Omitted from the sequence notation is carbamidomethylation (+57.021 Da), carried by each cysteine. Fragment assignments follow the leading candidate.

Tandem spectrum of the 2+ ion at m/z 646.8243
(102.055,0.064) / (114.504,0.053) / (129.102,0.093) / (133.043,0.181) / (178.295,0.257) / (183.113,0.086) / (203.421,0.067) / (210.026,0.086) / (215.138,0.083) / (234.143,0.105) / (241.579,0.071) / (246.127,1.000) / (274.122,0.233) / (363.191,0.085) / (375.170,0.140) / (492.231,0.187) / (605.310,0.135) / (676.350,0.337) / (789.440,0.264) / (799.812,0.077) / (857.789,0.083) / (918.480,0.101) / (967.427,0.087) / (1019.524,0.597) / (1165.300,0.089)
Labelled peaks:
234.143	y2 +SK
363.191	y3 +E
492.231	y4 +E
605.310	y5 +I
676.350	y6 +A
789.440	y7 +I
918.480	y8 +E
1019.524	y9 +T
274.122	b2 +CL
375.170	b3 +T
129.102	y1-H2O
133.043	a1
246.127	a2
215.138	int(LT)
102.055	immonium E
Proposed sequence: CLTEIAIEESK 0.99
Modifications: only the fixed ones | Chemical formula: C54H93N13O21S | Mass error: +0.8 ppm | Matched intensity: 79% | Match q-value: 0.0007 | Neutral mass: 1291.634 Da

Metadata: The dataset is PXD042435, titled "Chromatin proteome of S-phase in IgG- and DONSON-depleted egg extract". Species: Xenopus laevis. Recorded for this sample: material: egg extract replicating chromatin; fraction: band 09. Protease for the digest: trypsin. What were the spectra measured on? Orbitrap Fusion Lumos.